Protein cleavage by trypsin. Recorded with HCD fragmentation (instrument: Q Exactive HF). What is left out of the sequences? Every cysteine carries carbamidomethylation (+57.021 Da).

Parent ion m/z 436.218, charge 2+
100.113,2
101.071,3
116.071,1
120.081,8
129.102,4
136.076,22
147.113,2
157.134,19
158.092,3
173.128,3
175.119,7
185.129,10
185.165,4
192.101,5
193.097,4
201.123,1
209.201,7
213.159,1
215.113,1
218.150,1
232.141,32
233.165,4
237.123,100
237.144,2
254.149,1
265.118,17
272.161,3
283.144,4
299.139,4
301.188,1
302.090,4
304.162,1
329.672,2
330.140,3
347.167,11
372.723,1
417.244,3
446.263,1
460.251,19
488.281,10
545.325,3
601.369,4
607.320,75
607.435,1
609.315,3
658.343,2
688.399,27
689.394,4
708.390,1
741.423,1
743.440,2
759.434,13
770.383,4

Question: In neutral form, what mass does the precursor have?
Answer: (m/z − 1.00728) × 2 = 870.421 Da.

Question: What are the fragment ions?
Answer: 120.081 imm(F), 136.076 imm(Y), 158.092 y1-NH3, 175.119 y1, 215.113 y2-NH3, 232.141 y2, 237.123 a2, 265.118 b2, 304.162 y5++, 330.140 y3-NH3, 347.167 y3, 460.251 y4, 607.320 y5, 770.383 y6

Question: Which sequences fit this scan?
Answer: TYFIDGR
Est. probability: 99%
Probably mixed in: IASLAIER, charge 2, m/z 436.76; its peaks: 185.129 b2, 272.161 b3, 417.244 y3, 488.281 y4, 601.369 y5, 688.399 y6, 759.434 y7